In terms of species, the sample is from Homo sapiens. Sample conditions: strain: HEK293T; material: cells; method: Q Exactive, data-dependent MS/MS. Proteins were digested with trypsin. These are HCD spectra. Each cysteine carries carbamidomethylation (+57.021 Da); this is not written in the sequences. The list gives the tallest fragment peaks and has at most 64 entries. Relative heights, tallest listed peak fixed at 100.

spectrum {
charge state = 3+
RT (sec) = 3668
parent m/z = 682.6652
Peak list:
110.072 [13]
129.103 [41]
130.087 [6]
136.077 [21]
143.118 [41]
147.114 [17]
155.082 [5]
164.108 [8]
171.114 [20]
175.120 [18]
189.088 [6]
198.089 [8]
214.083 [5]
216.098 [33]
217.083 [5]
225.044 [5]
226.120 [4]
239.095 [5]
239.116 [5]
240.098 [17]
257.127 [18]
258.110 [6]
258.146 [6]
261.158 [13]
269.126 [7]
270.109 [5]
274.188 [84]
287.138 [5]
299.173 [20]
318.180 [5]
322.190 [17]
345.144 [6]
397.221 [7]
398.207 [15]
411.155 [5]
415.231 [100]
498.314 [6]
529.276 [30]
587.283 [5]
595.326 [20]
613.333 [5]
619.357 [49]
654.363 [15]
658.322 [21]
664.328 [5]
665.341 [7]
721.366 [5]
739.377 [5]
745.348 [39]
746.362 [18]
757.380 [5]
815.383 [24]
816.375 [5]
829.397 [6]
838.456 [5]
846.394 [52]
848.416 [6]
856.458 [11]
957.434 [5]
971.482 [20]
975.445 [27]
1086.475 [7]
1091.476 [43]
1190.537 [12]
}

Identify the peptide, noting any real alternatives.
GIQQATTGVSQETSENPGNK
Conf.: 0.99

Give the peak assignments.
* 129.103 = y1-H2O
* 130.087 = y1-NH3
* 143.118 = a2
* 147.114 = y1
* 155.082 = int PG
* 171.114 = b2
* 189.088 = int TS
* 198.089 = int SQ-H2O
* 216.098 = int SQ
* 217.083 = int SE
* 240.098 = int QE-H2O
* 257.127 = int QQ
* 258.110 = int QE
* 258.146 = int TGV
* 261.158 = y2
* 269.126 = int NPG
* 299.173 = b3
* 318.180 = y3
* 345.144 = int SQE
* 397.221 = y4-H2O
* 398.207 = y4-NH3
* 415.231 = y4
* 529.276 = y5
* 658.322 = y6
* 739.377 = b8-H2O
* 745.348 = y7
* 846.394 = y8
* 856.458 = b9
* 957.434 = y9-H2O
* 975.445 = y9
* 1086.475 = y10-NH3
* 1190.537 = y11

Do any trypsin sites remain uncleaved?
No missed sites.

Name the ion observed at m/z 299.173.
The signal at m/z 299.173 corresponds to b3, namely the first 3 residues (GIQ), charge 1+.